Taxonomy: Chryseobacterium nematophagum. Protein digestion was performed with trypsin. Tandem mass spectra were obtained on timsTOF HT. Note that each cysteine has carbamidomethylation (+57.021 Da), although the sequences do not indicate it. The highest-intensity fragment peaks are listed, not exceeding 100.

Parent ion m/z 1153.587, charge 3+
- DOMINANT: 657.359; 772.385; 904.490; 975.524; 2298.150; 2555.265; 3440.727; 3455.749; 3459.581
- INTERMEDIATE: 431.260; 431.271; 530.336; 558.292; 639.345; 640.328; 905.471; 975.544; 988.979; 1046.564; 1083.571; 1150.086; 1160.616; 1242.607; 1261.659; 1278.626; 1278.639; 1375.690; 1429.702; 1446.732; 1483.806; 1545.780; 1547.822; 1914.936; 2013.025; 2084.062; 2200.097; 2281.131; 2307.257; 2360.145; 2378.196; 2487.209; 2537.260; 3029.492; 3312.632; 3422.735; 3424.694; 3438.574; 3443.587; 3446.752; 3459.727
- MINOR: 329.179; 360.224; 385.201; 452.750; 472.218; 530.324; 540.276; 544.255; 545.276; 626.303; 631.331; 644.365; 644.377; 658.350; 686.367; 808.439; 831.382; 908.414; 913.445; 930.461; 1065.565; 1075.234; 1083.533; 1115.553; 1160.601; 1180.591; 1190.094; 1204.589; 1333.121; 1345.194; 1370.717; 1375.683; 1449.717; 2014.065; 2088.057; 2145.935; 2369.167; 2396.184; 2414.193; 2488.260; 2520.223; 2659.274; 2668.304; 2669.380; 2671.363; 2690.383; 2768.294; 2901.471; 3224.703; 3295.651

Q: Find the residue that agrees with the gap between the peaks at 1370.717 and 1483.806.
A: The gap comes to 113.089. The residue that fits is leucine or isoleucine (L/I), residue mass 113.084.

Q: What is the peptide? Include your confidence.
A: INTTQVDPTISSLIEWDVANTNAAPYNVANVK (99%)

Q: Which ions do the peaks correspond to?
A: 329.179 b3 | 360.224 y3 | 431.260 y4 | 452.750 y8²⁺ | 472.218 internal WDVA | 530.324 y5 | 540.276 b5-H2O | 545.276 internal PYNVA | 558.292 b5 | 631.331 y12²⁺ | 639.345 b6-H2O | 640.328 b6-NH3 | 644.377 y6 | 657.359 b6 | 772.385 b7 | 904.490 y8 | 975.524 y9 | 1046.564 y10 | 1065.565 b10-H2O | 1083.571 b10 | 1160.601 y11 | 1261.659 y12 | 1370.717 b13 | 1375.690 y13 | 1429.702 y14-NH3 | 1446.732 y14 | 1483.806 b14 | 1545.780 y15 | 2013.025 b18 | 2084.062 b19 | 2281.131 b21-H2O | 2396.184 b22-NH3 | 2537.260 b24-H2O | 2555.265 b24 | 2669.380 y25-H2O | 2901.471 y27 | 3029.492 y28 | 3295.651 b31-NH3 | 3312.632 b31

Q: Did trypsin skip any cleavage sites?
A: Count: 0.

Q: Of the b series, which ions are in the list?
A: b3, b5, b6, b7, b10, b13, b14, b18, b19, b24 and b31.

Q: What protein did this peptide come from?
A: T9SS C-terminal target domain-containing protein (D1632_15930, A0A3M7L8W7), residues 551 to 582.